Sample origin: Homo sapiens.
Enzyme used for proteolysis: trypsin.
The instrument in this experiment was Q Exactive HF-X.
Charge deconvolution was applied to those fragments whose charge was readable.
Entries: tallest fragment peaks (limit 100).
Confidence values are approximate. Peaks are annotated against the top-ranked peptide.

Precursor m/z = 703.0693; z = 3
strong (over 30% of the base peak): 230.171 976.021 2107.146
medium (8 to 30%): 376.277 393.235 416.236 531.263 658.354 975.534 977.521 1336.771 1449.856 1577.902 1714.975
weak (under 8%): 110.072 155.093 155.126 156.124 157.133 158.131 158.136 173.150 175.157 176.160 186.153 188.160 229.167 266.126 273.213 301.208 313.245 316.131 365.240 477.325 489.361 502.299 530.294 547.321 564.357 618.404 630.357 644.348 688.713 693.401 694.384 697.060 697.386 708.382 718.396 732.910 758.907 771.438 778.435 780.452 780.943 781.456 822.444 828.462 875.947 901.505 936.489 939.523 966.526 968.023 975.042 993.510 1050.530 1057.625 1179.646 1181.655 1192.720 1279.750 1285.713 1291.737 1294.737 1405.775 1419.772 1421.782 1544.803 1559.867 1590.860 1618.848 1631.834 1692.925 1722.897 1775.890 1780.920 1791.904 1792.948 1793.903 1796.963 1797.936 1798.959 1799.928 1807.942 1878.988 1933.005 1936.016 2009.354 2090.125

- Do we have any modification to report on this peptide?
  Yes. On the peptide: a TMT 6/10/11-plex tag on the N-terminus, a TMT 6/10/11-plex tag on K8, carbamidomethylation on C9 and a TMT 6/10/11-plex tag on K12.

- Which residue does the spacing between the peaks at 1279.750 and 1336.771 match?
  gap=57.021; residue=glycine (G); residue mass=57.021

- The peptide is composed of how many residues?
  12 residues.

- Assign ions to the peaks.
  376.277 (y1 +K(tmt)), 489.361 (y2 +I), 618.404 (y3 +E), 778.435 (y4 +C(cam)), 1192.720 (y6 +GK(tmt)), 1279.750 (y7 +S), 1336.771 (y8 +G), 1449.856 (y9 +I), 1577.902 (y10 +Q), 1714.975 (y11 +H), 393.235 (b1 +(tmt)-Y), 530.294 (b2 +H), 658.354 (b3 +Q), 771.438 (b4 +I), 828.462 (b5 +G), 1618.848 (b10), 780.452 (y10-H2O²⁺), 780.943 (y10-NH3²⁺), 365.240 (a1), 502.299 (a2), 630.357 (a3), 1590.860 (a10), 110.072 (imm(H)), 230.171 (whole tag)

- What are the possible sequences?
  {"(tmt)-YHQIGSGK(tmt)C(cam)EIK(tmt)": "high"}

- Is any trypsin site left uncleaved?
  1 missed, following K8.

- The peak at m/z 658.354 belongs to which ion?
  Assignment for m/z 658.354: b3, i.e. the first 3 residues (YHQ), charge 1+.